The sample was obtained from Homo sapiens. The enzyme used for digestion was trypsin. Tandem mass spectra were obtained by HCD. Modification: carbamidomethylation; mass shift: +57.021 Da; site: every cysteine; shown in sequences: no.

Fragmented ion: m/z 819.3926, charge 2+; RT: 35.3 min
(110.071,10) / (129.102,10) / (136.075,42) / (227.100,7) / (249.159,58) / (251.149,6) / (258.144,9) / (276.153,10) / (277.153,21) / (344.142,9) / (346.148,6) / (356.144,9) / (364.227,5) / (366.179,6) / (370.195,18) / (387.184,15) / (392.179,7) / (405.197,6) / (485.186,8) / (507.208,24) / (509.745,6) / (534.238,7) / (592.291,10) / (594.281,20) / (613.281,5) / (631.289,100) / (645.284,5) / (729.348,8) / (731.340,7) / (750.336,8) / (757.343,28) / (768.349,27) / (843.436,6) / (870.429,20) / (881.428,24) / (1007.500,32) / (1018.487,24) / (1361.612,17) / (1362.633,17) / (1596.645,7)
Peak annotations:
- 110.071: Imm-H
- 129.102: y1-H2O+
- 136.075: Imm-Y
- 227.100: internal-PE
- 249.159: a2+
- 251.149: internal-IH
- 258.144: y2-H2O+
- 276.153: y2+
- 277.153: b2+
- 344.142: internal-LDN[+0.9840]
- 356.144: internal-PEE
- 387.184: y3-H2O+
- 392.179: b3+
- 405.197: y3+
- 485.186: internal-PEEE
- 507.208: b4+
- 509.745: y8++
- 534.238: y4+
- 613.281: y5-H2O+
- 631.289: y5+
- 729.348: y12-NH3++
- 750.336: y6-H2O+
- 757.343: b6+
- 768.349: y6+
- 870.429: b7+
- 881.428: y7+
- 1007.500: b8+
- 1018.487: y8+
- 1361.612: y11+
- 1362.633: b11+
Peptide call: YLDN[+0.9840]IHLHPEEEK
Estimated confidence: very high, 99%
Molecular formula: C73H108N18O25; Monoisotopic mass: 1636.7733 Da; Error: -1.6 ppm; Backbone bonds with an ion: 10 of 12; Protein: UBX domain-containing protein 6 (UBXN6, Q9BZV1); Position in protein: 181-193; Stretches of unproven order: Y1-L2, E12-K13